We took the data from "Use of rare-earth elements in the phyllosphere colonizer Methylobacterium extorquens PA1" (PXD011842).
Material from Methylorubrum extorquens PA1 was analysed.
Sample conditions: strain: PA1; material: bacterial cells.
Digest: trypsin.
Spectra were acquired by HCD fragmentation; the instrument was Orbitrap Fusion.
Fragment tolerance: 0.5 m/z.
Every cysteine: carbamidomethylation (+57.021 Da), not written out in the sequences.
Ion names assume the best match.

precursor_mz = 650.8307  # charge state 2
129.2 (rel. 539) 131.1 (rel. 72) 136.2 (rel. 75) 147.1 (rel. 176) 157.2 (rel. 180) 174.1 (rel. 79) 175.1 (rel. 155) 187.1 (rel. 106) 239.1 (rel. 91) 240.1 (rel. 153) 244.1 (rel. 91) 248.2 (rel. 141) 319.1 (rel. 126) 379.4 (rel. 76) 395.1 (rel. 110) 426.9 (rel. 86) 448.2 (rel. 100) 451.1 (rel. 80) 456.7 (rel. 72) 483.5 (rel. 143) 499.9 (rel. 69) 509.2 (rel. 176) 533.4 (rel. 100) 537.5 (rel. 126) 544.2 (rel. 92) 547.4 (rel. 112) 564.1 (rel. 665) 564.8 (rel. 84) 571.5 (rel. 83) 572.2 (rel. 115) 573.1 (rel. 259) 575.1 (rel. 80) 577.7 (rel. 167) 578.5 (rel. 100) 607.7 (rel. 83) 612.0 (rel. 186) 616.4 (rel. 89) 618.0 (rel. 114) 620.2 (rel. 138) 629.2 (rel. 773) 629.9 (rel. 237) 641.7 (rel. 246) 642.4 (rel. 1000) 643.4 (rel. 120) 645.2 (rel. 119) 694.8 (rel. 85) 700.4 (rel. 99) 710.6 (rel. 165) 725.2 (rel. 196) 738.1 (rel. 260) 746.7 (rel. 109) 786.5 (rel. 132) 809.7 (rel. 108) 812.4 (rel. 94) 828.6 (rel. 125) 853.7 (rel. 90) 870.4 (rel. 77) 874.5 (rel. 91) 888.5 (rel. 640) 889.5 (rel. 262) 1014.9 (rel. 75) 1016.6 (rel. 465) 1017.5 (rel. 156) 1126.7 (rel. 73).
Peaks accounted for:
129.2: a1
136.2: immonium Y
147.1: y1
157.2: b1
248.2: y2
319.1: y3
448.2: y4
499.9: y8-18^2+
564.1: y9-18^2+
573.1: y9^2+
641.7: precursor-18^2+
725.2: y6
870.4: y7-18
888.5: y7
889.5: y7 isotope
1016.6: y8
1017.5: y8 isotope
Best hit: [Carbamyl]-IQKYNYEATK (prob. 90%)
Modifications: carbamylation on the N-terminus | Elemental formula: C58H89N15O19 | Monoisotopic mass: 1299.6459 Da | Share of listed intensity explained: 39% | Backbone bonds with an ion: 8 of 9 | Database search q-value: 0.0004 | Protein's organism: Methylorubrum extorquens